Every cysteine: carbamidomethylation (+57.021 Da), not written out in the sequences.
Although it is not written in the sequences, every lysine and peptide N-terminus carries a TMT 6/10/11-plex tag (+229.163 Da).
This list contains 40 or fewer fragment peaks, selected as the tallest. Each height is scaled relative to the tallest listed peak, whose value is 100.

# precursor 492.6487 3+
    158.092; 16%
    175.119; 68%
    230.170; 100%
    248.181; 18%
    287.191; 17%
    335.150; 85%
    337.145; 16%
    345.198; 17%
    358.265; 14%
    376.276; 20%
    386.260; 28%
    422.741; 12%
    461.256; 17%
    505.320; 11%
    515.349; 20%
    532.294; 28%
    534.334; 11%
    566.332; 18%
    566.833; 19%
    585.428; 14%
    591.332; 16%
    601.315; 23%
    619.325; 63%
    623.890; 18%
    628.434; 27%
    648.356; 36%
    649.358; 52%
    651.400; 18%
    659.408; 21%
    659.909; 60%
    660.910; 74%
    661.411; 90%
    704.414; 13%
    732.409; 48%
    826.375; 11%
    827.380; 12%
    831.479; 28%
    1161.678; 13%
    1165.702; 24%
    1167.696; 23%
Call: GSSASLVLKR
P(correct): 99%
Elemental formula: C59[13C]8H120N16[15N]2O18 | Precursor mass error: +0.4 ppm | Bonds covered: 7 of 9 | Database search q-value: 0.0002 | Measured neutral mass: 1474.924 Da
Assignments:
y1-17	158.092
y1	175.119
intact tag	230.170
b1	287.191
b3	461.256
y2-17	515.349
b4	532.294
a5	591.332
b5-18	601.315
b5	619.325
y3-17	628.434
a6	704.414
b6	732.409
b7	831.479

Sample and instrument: Organism(s): Homo sapiens. Recorded for this sample: material: lung tissue; clinical group: never-smoker lung adenocarcinoma without EGFR or ALK alteration; extract: tryptic peptides, high-pH reversed-phase fraction, global proteome; fraction: 19. Proteolytic enzyme: trypsin. How were the spectra acquired? On Q Exactive, using HCD.